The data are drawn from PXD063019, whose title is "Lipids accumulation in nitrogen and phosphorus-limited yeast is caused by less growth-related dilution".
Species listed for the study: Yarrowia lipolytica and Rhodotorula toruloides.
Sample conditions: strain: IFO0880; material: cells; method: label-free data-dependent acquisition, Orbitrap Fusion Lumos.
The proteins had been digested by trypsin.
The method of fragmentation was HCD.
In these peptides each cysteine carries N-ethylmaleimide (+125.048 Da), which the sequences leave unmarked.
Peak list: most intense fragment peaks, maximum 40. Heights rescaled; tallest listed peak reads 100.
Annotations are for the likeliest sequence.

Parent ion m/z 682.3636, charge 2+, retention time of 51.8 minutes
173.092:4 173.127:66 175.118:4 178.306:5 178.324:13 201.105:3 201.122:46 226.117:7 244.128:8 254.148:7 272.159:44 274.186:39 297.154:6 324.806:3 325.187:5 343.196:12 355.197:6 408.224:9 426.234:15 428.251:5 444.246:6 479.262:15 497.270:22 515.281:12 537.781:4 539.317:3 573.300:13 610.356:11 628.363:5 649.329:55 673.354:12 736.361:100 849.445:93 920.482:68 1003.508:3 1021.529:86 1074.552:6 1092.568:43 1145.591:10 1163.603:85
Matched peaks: 175.12 (y1) | 274.19 (y2) | 649.33 (y5) | 736.36 (y6) | 849.45 (y7) | 920.48 (y8) | 1021.53 (y9) | 1092.57 (y10) | 1163.60 (y11) | 201.12 (b2) | 272.16 (b3) | 343.20 (b4) | 444.25 (b5) | 515.28 (b6) | 628.36 (b7) | 1074.55 (y10-H2O) | 537.78 (y10-H2O^2) | 1145.59 (y11-H2O) | 573.30 (y11-H2O^2) | 254.15 (b3-H2O) | 325.19 (b4-H2O) | 426.23 (b5-H2O) | 497.27 (b6-H2O) | 610.36 (b7-H2O) | 173.13 (a2) | 673.35 (precursor-H2O^2) | 173.09 (AT internal) | 226.12 (AAT-H2O internal) | 244.13 (AAT internal)
Top hit: TVAATALSPYDVR
Match probability: 99%
PTMs: none
Formula: C60H98N16O20
Calculated monoisotopic mass: 1362.7143 Da
Cleavages seen: 9 of 12
Taxon: Rhodotorula toruloides
Stretches of unproven order: T1-V2, P9-D11